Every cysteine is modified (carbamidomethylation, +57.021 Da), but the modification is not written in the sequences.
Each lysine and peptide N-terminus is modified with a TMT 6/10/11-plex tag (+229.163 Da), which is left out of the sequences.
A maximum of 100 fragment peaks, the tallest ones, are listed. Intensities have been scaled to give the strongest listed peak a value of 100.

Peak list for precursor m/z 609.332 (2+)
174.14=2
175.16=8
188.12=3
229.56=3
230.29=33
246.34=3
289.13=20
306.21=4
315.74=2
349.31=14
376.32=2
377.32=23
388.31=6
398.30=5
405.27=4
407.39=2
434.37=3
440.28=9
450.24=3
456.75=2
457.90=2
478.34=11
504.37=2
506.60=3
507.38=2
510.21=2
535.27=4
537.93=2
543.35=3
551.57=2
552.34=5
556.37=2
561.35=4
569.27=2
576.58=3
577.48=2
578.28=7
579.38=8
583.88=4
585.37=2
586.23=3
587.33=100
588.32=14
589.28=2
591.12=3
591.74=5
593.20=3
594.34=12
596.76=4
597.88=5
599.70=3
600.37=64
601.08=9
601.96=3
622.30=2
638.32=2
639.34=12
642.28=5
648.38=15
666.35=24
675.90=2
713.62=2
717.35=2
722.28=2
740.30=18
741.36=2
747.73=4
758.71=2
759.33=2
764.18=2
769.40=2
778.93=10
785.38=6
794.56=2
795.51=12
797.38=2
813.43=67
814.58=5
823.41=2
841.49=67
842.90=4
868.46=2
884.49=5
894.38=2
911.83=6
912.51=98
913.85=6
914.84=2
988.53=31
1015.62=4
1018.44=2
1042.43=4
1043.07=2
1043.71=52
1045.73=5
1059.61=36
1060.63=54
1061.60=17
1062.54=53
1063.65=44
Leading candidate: FTTSFVMR - 0.99
Mods: only the fixed ones; Formula: C53[13C]4H89N12[15N]O14S; Cleavages seen: 7 of 7; From protein: Vault protein inter-alpha-trypsin domain (PAPYR_5583, A0ABQ8ULP1); Protein positions: 186-193; Observed mass: 1216.649 Da
Assigned peaks: 912.51 (b6), 813.43 (b5), 841.49 (y7), 600.37 (precursor-H2O^2+), 666.35 (b4), 377.32 (b1), 289.13 (y2-NH3), 740.30 (y6), 648.38 (b4-H2O), 349.31 (a1), 795.51 (b5-H2O), 639.34 (y5), 478.34 (b2), 601.08 (precursor-NH3^2+), 175.16 (y1), 579.38 (b3), 388.31 (y3-NH3), 884.49 (a6), 814.58 (b5 isotope), 552.34 (y4), 306.21 (y2), 535.27 (y4-NH3), 561.35 (b3-H2O), 405.27 (y3), 450.24 (a2), 823.41 (y7-H2O), 741.36 (y6 isotope)

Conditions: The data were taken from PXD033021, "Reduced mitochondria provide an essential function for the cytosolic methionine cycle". Organism: Paratrimastix pyriformis. The sample: material: cells; tmt channels: differential centrifugation subcellular fractions (LOPIT). The peptides result from digestion with trypsin. Instrument = Orbitrap Fusion; fragmentation = CID. Fragment tolerance: 0.5 m/z.